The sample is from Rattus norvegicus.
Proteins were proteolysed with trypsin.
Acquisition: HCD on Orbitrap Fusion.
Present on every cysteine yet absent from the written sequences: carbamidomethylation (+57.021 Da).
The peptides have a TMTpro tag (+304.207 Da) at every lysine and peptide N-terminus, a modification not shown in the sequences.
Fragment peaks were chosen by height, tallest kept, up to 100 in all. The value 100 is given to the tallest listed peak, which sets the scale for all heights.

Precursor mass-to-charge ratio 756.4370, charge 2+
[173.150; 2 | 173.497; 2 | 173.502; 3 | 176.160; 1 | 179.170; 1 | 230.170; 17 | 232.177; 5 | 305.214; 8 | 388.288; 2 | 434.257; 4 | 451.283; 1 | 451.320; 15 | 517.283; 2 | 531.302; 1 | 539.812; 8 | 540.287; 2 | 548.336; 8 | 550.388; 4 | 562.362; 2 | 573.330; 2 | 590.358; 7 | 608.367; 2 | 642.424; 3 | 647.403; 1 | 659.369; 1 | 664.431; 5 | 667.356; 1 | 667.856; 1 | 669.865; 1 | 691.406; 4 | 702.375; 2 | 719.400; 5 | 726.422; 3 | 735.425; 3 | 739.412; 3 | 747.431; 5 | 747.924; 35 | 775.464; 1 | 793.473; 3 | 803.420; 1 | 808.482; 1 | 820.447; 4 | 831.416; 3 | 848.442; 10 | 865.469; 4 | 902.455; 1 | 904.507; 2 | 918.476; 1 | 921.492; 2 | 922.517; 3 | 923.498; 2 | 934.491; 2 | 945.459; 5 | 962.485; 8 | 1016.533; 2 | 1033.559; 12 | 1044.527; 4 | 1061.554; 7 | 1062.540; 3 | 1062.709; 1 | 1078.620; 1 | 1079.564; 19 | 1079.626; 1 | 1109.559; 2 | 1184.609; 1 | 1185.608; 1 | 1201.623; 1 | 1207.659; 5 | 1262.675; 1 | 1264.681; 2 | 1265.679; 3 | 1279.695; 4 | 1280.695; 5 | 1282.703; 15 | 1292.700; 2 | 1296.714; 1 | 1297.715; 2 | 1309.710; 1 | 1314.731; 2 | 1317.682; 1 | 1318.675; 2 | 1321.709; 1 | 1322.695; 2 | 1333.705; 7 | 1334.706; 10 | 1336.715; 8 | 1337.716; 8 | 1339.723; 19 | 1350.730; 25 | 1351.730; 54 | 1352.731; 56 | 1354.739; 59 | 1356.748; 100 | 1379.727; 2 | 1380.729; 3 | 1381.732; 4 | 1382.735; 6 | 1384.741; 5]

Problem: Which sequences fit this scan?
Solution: EREENVK (prob. 99%)

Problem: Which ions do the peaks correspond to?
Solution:
* 305.21 = intact tag
* 434.26 = b1
* 451.32 = y1
* 531.30 = y6-17^2
* 539.81 = y6^2
* 550.39 = y2
* 562.36 = a2
* 573.33 = b2-17
* 590.36 = b2
* 647.40 = y3-17
* 664.43 = y3
* 691.41 = a3
* 702.38 = b3-17
* 719.40 = b3
* 747.43 = p-18^2
* 747.92 = p-17^2
* 775.46 = y4-18
* 793.47 = y4
* 820.45 = a4
* 831.42 = b4-17
* 848.44 = b4
* 904.51 = y5-18
* 922.52 = y5
* 934.49 = a5
* 945.46 = b5-17
* 962.49 = b5
* 1033.56 = a6
* 1044.53 = b6-17
* 1061.55 = b6
* 1078.62 = y6
* 1079.63 = y6 13C